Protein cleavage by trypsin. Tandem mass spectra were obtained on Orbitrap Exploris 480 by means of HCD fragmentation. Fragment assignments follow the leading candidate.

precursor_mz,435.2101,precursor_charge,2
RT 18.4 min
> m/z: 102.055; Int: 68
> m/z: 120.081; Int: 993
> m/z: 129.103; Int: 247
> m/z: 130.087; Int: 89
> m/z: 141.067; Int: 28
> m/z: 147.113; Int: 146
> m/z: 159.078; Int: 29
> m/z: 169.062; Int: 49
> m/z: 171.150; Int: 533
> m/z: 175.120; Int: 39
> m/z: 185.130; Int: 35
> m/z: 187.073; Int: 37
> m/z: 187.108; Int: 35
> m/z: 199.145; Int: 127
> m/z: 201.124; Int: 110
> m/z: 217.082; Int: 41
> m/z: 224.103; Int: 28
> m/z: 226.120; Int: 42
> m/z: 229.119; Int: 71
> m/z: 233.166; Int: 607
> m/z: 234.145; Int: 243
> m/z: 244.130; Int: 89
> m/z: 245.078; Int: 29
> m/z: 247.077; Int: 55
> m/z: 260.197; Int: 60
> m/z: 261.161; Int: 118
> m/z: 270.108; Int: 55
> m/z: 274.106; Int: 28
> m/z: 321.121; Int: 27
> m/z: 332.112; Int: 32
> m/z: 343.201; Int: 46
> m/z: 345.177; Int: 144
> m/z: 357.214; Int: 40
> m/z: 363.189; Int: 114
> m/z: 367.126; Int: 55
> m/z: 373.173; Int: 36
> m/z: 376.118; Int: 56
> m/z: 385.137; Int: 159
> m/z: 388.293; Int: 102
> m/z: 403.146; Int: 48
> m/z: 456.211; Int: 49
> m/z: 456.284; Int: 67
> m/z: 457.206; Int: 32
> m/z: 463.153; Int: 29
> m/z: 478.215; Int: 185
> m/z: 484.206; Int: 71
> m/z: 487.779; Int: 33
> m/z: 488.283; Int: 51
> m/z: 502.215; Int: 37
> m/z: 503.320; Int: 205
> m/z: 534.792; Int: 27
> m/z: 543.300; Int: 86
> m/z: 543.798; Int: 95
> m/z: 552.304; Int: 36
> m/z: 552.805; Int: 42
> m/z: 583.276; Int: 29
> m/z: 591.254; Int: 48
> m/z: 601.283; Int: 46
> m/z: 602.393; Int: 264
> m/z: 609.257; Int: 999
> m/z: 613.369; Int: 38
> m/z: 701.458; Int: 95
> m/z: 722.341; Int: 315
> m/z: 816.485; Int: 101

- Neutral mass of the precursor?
  Subtract 1.00728 from the m/z and multiply the result by 2: 868.406 Da.

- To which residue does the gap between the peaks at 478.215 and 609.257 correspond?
  The peaks are 131.042 apart, matching methionine (M) with residue mass 131.040.

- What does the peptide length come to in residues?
  Its length is 7 residues.

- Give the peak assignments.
  y1 147.113, y2 234.145, y3 363.189, y4 478.215, y5 609.257, y6 722.341, b2 261.161, y1-H2O 129.103, y1-NH3 130.087, y3-H2O 345.177, a2 233.166, internal-ES 217.082, internal-DE 245.078, internal-MD 247.077, internal-DES 332.112, internal-MDE 376.118, internal-MDES 463.153, E immonium 102.055, F immonium 120.081

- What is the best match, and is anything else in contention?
  - FLMDESK | high
Looks chimeric with: VVEGTDVVDKIK (3+), giving b2 199.145, y2 260.197, y3 388.293, y4 503.320, b6 601.283, y5 602.393, y6 701.458, y7 816.485